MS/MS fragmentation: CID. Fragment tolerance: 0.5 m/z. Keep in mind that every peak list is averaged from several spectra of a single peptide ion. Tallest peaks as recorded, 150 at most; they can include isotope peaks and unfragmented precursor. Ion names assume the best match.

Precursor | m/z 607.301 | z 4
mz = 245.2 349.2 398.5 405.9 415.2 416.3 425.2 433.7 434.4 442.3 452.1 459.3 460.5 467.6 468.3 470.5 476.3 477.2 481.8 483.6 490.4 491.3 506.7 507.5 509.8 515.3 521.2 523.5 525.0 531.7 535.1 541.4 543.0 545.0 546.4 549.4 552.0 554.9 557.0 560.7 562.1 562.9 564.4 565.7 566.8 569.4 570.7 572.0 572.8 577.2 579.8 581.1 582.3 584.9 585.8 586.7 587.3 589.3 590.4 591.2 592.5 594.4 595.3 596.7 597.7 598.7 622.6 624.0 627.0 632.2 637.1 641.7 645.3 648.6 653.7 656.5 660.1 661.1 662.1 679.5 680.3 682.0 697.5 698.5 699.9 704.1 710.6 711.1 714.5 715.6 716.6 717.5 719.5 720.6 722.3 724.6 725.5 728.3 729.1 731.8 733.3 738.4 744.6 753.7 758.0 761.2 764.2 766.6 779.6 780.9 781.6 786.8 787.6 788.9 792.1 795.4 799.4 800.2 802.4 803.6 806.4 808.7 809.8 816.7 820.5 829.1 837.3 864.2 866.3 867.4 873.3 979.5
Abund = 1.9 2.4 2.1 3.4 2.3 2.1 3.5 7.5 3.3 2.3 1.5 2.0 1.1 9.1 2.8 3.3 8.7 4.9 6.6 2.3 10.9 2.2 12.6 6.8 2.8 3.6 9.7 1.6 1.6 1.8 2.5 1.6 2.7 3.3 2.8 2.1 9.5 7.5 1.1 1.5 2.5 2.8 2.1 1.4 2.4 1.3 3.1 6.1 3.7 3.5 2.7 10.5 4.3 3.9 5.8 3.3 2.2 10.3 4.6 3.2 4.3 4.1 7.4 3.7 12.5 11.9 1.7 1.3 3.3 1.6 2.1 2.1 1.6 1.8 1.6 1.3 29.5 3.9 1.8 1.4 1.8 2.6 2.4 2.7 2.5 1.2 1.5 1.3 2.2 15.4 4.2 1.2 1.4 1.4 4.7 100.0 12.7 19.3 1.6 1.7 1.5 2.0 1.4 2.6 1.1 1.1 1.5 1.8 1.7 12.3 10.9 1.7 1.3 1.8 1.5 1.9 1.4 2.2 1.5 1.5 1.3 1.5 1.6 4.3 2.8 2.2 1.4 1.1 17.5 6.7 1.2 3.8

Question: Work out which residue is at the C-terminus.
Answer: K = lysine.

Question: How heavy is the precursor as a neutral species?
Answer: 2425.175 Da. Working: subtract the proton mass 1.00728 from the m/z, then multiply by 4.

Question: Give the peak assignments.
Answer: 697.5 [y6] | 552.0 [y9^2+] | 660.1 [y11^2+] | 724.6 [y12^2+] | 780.9 [y13^2+] | 521.2 [y13^3+] | 866.3 [b8] | 979.5 [b9] | 490.4 [b9^2+] | 715.6 [y12-18^2+] | 589.3 [b11-18^2+] | 728.3 [y19^3+ or b19^3+] | 867.4 [b8 isotope]

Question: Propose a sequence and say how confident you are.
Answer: DEIHEGNAIESEYELPSIRPK, probability 99%

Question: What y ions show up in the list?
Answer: y6, y9, y11, y12 and y13.

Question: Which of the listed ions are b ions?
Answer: b8 and b9.